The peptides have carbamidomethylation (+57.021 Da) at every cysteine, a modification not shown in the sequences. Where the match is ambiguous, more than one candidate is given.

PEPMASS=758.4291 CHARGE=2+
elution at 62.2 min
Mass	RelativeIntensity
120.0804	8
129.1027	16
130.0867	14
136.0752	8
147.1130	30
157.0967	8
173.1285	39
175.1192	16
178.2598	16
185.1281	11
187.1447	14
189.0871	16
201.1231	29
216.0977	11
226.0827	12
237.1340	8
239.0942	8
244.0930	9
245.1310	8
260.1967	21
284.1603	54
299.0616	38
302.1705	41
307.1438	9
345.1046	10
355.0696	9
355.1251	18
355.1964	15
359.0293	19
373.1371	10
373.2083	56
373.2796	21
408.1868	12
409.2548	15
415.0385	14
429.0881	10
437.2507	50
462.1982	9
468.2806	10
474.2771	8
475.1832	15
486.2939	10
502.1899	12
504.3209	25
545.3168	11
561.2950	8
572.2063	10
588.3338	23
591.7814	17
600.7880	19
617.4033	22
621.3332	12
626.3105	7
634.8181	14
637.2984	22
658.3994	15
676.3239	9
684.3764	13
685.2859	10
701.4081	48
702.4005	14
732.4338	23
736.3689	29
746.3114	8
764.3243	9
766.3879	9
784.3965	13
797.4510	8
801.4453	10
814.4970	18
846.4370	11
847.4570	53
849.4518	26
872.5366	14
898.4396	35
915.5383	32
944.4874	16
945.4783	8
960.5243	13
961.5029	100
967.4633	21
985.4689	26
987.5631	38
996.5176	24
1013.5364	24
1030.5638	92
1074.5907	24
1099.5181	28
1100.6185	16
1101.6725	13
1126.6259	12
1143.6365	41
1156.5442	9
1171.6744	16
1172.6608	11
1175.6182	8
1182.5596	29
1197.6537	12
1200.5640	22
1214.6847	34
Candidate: TSIAIDTIINQK(carb)R, very likely
Theoretical neutral mass: 1514.8417 Da
From protein: ATP synthase F(1) complex subunit alpha, mitochondrial (Atp5f1a, Q03265)
Observed mass: 1514.844 Da
Labelled peaks:
ion	m/z
y(1)	175.1192
b(2)	189.0871
b(3)-H2O	284.1603
b(3)	302.1705
b(4)-H2O	355.1964
b(4)	373.2083
b(5)-H2O	468.2806
y(3)	474.2771
b(5)	486.2939
y(5)-NH3	684.3764
y(5)	701.4081
y(6)	814.4970
y(7)	915.5383
y(8)-NH3	1013.5364
y(8)	1030.5638
y(9)-NH3	1126.6259
y(9)	1143.6365
y(10)-NH3	1197.6537
y(10)	1214.6847

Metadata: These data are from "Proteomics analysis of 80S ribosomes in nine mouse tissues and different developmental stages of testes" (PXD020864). The sample was prepared from Mus musculus. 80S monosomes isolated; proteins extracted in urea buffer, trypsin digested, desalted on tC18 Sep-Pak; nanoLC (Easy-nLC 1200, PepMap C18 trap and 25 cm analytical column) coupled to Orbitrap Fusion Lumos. Experimental condition: material: kidney; time: adult; extract: 80S ribosome (monosome) proteins. The digestion used trypsin. Acquired on Orbitrap Fusion Lumos with HCD.